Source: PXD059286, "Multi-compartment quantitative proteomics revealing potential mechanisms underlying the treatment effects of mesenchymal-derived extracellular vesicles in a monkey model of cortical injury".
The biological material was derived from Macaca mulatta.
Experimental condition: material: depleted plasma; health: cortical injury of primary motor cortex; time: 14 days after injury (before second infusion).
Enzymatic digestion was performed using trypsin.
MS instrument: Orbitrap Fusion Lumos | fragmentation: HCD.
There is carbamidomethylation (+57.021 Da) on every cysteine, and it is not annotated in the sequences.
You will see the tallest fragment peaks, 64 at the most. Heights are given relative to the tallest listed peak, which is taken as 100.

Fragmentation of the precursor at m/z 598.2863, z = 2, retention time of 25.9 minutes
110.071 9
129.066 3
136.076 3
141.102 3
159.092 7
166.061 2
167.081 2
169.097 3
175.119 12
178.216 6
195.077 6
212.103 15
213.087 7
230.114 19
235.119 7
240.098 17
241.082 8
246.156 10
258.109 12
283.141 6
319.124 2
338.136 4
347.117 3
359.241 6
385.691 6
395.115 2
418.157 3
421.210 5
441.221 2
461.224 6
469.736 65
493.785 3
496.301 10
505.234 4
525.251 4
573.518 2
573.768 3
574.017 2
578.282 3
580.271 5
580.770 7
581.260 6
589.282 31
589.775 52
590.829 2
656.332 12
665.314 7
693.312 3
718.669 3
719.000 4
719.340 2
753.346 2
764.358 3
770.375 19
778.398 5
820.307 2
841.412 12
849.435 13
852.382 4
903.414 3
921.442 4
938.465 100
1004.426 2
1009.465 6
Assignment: QEPANCHLAR - very high
PTMs: only the fixed ones
Elemental formula: C48H78N18O16S
Share of listed intensity explained: 74%
Backbone bonds with an ion: 8 of 9
Precursor neutral mass: 1194.558 Da
Stretches of unproven order: Q1-E2
Interpreted peaks:
* 175.119 = y1
* 246.156 = y2
* 359.241 = y3
* 496.301 = y4
* 656.332 = y5
* 770.375 = y6
* 385.691 = y6²⁺
* 841.412 = y7
* 421.210 = y7²⁺
* 938.465 = y8
* 469.736 = y8²⁺
* 258.109 = b2
* 753.346 = y6-NH3
* 921.442 = y8-NH3
* 461.224 = y8-NH3²⁺
* 525.251 = y9-H2O²⁺
* 240.098 = b2-H2O
* 241.082 = b2-NH3
* 338.136 = b3-NH3
* 820.307 = b7-NH3
* 1004.426 = b9-NH3
* 230.114 = a2
* 589.282 = precursor-H2O²⁺
* 589.775 = precursor-NH3²⁺
* 141.102 = int. PA-CO
* 169.097 = int. PA
* 283.141 = int. PAN
* 693.312 = int. PANCHL
* 110.071 = immonium H